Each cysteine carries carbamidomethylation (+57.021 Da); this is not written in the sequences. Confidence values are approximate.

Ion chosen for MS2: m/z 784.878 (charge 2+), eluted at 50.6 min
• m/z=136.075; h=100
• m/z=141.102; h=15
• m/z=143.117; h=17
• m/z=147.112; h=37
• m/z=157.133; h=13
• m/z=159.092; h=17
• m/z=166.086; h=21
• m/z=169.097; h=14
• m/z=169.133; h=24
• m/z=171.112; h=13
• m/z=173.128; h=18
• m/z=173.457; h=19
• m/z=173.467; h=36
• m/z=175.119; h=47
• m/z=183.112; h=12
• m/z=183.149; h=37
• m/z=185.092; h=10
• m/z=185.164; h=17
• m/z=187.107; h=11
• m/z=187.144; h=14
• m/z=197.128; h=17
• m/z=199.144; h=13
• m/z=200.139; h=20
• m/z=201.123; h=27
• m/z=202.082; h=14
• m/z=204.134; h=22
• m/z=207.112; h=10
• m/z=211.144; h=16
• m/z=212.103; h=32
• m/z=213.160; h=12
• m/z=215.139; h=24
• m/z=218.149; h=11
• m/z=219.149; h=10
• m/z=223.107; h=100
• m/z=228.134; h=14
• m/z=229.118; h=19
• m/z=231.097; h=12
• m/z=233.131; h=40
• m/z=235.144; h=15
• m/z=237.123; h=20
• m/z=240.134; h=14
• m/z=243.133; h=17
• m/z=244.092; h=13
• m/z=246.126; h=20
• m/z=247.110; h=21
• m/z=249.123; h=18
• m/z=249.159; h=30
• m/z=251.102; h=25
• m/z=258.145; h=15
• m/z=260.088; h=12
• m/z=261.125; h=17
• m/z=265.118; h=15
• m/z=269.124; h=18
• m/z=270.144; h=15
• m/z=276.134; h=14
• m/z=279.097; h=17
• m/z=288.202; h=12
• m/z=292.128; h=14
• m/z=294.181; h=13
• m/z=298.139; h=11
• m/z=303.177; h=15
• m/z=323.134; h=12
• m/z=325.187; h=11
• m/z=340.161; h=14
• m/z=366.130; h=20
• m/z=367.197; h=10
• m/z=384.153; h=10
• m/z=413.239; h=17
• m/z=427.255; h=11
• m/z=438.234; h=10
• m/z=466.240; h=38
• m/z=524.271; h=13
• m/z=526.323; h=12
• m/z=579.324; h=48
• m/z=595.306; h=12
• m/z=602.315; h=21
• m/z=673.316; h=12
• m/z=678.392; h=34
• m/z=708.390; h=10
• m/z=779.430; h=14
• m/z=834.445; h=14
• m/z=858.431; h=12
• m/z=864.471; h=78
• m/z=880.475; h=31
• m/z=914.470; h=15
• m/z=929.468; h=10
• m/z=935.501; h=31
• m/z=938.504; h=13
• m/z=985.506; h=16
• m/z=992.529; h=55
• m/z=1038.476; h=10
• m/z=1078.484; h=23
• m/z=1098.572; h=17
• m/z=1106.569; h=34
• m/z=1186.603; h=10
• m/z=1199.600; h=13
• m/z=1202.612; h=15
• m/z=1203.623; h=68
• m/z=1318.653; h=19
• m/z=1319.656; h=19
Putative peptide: SYDPNGAWVLYQR
Match confidence: 99%
Chemical formula: C72H101N19O21 | Calculated mass: 1567.7419 Da | Explained intensity: 39% | Backbone bonds with an ion: 11 of 12 | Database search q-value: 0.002 | Measured neutral mass: 1567.741 Da | Stretches of unproven order: S1-Y2
Identified fragments: [(136.075, "immonium Y"), (159.092, "immonium W"), (175.119, "y1"), (223.107, "a2"), (251.102, "b2"), (269.124, "int PNG"), (303.177, "y2"), (340.161, "int PNGA"), (366.130, "b3"), (384.153, "int DPNG"), (466.240, "y3"), (579.324, "y4"), (602.315, "y10^2"), (678.392, "y5"), (864.471, "y6"), (935.501, "y7"), (992.529, "y8"), (1106.569, "y9"), (1186.603, "y10-NH3"), (1203.623, "y10"), (1318.653, "y11"), (1319.656, "y11+i")]

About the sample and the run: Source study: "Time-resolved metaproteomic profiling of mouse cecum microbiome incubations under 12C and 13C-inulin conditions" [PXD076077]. The digesting enzyme was trypsin. Data were collected with HCD fragmentation on Orbitrap Fusion.